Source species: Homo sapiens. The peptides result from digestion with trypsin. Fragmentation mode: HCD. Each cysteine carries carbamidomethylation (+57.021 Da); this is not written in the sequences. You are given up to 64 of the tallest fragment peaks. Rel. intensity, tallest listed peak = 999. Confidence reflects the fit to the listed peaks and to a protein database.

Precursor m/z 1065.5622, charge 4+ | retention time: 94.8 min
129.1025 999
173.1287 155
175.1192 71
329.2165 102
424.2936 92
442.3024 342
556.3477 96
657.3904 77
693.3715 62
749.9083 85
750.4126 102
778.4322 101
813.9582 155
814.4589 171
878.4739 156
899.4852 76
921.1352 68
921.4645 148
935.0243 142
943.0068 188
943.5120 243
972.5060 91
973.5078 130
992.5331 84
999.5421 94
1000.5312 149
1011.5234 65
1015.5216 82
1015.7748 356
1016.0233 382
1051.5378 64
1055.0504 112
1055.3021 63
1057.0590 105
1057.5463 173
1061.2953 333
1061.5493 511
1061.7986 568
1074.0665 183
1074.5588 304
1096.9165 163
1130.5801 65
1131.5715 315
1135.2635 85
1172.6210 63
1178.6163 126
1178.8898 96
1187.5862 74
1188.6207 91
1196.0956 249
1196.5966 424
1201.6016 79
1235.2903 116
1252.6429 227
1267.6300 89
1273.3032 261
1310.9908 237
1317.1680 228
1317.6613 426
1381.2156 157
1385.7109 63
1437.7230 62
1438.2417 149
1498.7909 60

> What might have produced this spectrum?
SLKLNTAEDAKDVIKEIEDFDSLEALRLEGNTVGVEAAR
Probability correct: 99%

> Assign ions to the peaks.
175.1192 y1+, 973.5078 y10+, 778.4322 y15++, 899.4852 y17++, 943.0068 y18++, 1000.5312 y19++, 1074.0665 y20++, 1131.5715 y21++, 1196.0956 y22++, 1252.6429 y23++, 1317.1680 y24++, 1381.2156 y25++, 921.1352 y25+++, 1437.7230 y26++, 1201.6016 y33+++, 1235.2903 y34+++, 1273.3032 y35+++, 1310.9908 y36+++, 329.2165 b3+, 442.3024 b4+, 556.3477 b5+, 657.3904 b6+, 972.5060 b9+, 1385.7109 b13+, 693.3715 b13++, 1498.7909 b14+, 749.9083 b14++, 813.9582 b15++, 878.4739 b16++, 935.0243 b17++, 999.5421 b18++, 1057.0590 b19++, 1130.5801 b20++, 1015.5216 b27+++, 1187.5862 y22-NH3++, 424.2936 b4-H2O+, 173.1287 a2+, 1061.2953 precursor-NH3++++, 750.4126 b14++ iso1, 814.4589 b15++ iso1, 921.4645 y25+++ iso1, 943.5120 y18++ iso1, 1061.5493 precursor-NH3++++ iso1, 1061.7986 precursor-NH3++++ iso2, 1074.5588 y20++ iso1, 1196.5966 y22++ iso1, 1317.6613 y24++ iso1